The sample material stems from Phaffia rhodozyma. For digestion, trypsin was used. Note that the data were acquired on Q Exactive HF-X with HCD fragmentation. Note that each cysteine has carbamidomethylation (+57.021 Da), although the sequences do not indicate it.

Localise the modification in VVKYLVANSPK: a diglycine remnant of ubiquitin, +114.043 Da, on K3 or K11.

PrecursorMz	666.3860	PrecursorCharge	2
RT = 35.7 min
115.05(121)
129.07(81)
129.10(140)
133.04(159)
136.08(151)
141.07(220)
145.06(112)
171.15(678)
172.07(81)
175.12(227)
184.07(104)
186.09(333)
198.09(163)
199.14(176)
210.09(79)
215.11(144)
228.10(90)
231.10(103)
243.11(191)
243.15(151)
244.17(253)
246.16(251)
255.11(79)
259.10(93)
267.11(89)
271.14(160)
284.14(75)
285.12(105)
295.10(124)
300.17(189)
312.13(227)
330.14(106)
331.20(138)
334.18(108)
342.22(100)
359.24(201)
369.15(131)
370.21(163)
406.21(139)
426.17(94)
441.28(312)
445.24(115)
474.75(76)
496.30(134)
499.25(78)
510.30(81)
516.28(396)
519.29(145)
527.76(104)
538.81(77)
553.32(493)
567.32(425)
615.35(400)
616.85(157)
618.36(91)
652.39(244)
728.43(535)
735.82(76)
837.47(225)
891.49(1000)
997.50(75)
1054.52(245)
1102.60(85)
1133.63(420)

On the basis of y6 at 615.35, y7 at 728.43 and y8 at 891.49, the site that fits is K3, not K11. The residue carrying it is K3: VVK[GG]YLVANSPK.

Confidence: 0.99
Marked peaks: 129.10 y1-H2O | 136.08 imm(Y) | 171.15 a2 | 186.09 int. AN | 199.14 b2 | 244.17 y2 | 331.20 y3 | 342.22 int. VK[GG] | 406.21 int. K[GG]Y | 441.28 b3 | 445.24 y4 | 499.25 y5-NH3 | 516.28 y5 | 519.29 int. K[GG]YL | 567.32 y9++ | 615.35 y6 | 616.85 y10++ | 618.36 int. VK[GG]YL | 728.43 y7 | 891.49 y8 | 1133.63 y9